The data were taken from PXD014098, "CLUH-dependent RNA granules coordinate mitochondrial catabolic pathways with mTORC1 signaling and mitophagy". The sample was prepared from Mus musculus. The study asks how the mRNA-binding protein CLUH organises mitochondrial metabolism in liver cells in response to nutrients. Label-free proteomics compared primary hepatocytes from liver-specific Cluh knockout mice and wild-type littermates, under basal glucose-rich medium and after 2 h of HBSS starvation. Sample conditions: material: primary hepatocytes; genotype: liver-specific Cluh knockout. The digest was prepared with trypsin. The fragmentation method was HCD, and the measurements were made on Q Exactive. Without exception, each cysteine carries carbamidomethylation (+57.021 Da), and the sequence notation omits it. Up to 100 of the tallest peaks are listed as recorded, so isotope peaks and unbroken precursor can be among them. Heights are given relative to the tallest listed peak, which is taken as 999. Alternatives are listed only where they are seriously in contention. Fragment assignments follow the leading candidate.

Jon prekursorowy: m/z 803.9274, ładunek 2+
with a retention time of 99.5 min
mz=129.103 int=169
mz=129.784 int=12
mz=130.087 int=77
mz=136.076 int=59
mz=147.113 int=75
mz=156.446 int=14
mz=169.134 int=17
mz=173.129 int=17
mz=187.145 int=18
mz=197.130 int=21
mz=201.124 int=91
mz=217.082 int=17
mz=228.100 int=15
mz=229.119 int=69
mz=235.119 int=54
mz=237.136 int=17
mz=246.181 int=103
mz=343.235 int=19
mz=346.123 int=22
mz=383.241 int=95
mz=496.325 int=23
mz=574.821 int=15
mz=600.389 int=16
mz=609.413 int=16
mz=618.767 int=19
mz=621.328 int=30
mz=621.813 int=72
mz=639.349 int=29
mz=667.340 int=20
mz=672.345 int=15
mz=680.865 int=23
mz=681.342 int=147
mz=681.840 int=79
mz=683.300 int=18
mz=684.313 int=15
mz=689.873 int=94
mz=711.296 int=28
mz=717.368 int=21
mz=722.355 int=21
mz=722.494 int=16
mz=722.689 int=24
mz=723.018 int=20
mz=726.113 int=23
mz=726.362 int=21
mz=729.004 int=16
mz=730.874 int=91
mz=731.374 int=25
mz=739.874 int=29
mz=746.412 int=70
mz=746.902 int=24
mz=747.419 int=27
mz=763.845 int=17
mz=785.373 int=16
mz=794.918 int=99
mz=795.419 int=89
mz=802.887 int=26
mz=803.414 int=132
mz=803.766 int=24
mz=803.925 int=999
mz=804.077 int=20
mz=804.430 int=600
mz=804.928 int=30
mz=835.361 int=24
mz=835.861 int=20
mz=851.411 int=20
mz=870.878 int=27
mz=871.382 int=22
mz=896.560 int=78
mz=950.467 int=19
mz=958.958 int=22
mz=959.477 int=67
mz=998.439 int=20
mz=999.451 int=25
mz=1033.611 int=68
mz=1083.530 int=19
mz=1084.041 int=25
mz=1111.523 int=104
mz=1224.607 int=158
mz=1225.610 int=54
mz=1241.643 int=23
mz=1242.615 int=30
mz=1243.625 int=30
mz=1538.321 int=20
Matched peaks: 803.925 = precursor^2 | 804.430 = precursor^2 M+1 | 129.103 = y1-H2O | 1224.607 = b11 | 681.342 = b12^2 | 1111.523 = b10 | 246.181 = y2 | 794.918 = precursor-H2O^2 | 383.241 = y3 | 689.873 = y12^2 | 201.124 = a2 | 730.874 = b13^2 | 795.419 = precursor-H2O^2 M+1 | 681.840 = b12^2 M+1 | 896.560 = y8 | 130.087 = y1-NH3 | 147.113 = y1 | 746.412 = y13^2 | 229.119 = b2 | 1033.611 = y9 | 1225.610 = b11 M+1 | 804.928 = precursor^2 M+2 | 639.349 = y11^2 | 711.296 = b6 | 731.374 = b13^2 M+1 | 496.325 = y4 | 680.865 = y12-H2O^2 | 346.123 = int TED | 998.439 = b9 | 1083.530 = a10 | 683.300 = a6 | 237.136 = int HV | 722.494 = y6 | 609.413 = y5 | 574.821 = y10^2
Putative IDs:
* DLTEDHSSLLLHVK, 99%
Modifications: none | Molecular formula: C70H115N19O24 | Theoretical neutral mass: 1605.8362 Da | Precursor error: +2.5 ppm | Intensity explained: 74% | Source protein: Asialoglycoprotein receptor 1 (Asgr1, P34927) | Protein positions: 114-127 | Species: Mus musculus | Order not fixed by the main ion series: none